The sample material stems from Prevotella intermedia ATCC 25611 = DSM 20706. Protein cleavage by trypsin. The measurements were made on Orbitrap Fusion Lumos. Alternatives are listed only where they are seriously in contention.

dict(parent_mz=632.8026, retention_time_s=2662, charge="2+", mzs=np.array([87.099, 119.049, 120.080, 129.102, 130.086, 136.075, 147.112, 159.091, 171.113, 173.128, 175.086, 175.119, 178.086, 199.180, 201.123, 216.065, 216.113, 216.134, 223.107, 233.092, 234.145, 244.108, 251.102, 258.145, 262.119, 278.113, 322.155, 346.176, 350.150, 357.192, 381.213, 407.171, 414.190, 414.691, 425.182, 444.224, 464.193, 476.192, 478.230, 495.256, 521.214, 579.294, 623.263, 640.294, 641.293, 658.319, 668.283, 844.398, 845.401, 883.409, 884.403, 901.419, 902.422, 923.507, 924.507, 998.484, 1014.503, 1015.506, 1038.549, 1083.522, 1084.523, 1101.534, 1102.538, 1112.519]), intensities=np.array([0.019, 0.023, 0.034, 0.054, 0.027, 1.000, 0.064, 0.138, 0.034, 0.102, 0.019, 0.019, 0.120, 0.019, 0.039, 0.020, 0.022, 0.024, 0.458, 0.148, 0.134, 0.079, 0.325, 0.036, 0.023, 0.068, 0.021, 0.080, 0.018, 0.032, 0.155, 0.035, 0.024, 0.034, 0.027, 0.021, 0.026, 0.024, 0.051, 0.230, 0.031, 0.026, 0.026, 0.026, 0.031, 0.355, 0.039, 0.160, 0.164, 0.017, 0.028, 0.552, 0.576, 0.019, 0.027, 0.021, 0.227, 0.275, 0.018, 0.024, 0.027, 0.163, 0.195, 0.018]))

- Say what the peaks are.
  y1 +K (147.112) | y2 +S (234.145) | y3 +F (381.213) | y4 +N (495.256) | y5 +Y (658.319) | y6 +W (844.398) | y7 +G (901.419) | y8 +L (1014.503) | y9 +S (1101.534) | b2 +YS (251.102) | y1-H2O (129.102) | y1-NH3 (130.086) | y2-H2O (216.134) | y4-NH3 (478.230) | y5-NH3 (641.293) | y6-NH3++ (414.190) | y7-H2O (883.409) | y9-H2O (1083.522) | b2-H2O (233.092) | b3-H2O (346.176) | a2 (223.107) | int(LG) (171.113) | int(SL-CO) (173.128) | int(SL) (201.123) | int(GW-CO) (216.113) | int(GW) (244.108) | int(SLG) (258.145) | int(NF) (262.119) | int(YN) (278.113) | int(WY-CO) (322.155) | int(WY) (350.150) | int(LGW) (357.192) | int(GWY) (407.171) | int(YNF) (425.182) | int(SLGW) (444.224) | int(WYN) (464.193) | int(GWYN) (521.214) | imm. F (120.080) | imm. Y (136.075) | imm. W (159.091) | y6 iso1 (845.401) | y7 iso1 (902.422) | y8 iso1 (1015.506) | y9-H2O iso1 (1084.523) | y9 iso1 (1102.538)

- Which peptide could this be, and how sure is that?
  YSLGWYNFSK [99%]

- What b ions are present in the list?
  b2.